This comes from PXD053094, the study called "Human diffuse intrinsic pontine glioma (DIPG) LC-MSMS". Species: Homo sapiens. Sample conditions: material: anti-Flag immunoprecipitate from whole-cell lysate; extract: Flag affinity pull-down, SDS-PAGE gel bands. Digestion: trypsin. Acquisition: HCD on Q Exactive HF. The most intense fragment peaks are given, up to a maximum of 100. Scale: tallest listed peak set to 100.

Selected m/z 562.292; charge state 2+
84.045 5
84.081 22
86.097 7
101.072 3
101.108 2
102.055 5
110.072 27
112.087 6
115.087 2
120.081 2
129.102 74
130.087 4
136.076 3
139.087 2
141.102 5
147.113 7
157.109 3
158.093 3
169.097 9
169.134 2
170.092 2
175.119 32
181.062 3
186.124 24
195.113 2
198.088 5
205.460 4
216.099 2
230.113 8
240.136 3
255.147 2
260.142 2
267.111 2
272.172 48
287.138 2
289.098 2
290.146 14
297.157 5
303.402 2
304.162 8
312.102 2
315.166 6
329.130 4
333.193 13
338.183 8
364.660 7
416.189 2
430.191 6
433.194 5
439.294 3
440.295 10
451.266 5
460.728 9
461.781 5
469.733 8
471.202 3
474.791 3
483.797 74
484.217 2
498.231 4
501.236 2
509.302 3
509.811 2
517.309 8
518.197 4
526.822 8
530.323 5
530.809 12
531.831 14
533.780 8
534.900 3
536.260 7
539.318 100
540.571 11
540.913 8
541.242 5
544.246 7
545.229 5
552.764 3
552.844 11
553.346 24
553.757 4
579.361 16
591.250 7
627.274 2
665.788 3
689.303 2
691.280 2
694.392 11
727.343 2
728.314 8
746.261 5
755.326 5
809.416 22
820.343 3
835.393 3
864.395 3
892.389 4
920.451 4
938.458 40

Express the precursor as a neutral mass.
1122.569 Da [(m/z − 1.00728) × 2].

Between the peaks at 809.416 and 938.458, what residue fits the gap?
With a residue mass of 129.043, glutamate (E) matches the gap of 129.042.

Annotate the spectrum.
175.119 = y1; 338.183 = y2; 451.266 = y3; 579.361 = y4; 694.392 = y5; 809.416 = y6; 938.458 = y7; 469.733 = y7(2+); 533.780 = y8(2+); 186.124 = b2; 315.166 = b3; 430.191 = b4; 157.109 = y1-H2O; 158.093 = y1-NH3; 920.451 = y7-H2O; 460.728 = y7-H2O(2+); 169.097 = b2-NH3; 297.157 = b3-H2O; 84.045 = imm. E-H2O; 84.081 = imm. K-NH3; 86.097 = imm. L/I; 101.108 = imm. K; 102.055 = imm. E; 112.087 = imm. R-NH3; 136.076 = imm. Y

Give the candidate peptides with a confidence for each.
GKEDDKIYR [99%]

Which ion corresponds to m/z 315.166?
What appears at m/z 315.166 is b3, namely the first 3 residues (GKE), charge 1+.

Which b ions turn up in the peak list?
b2, b3 and b4.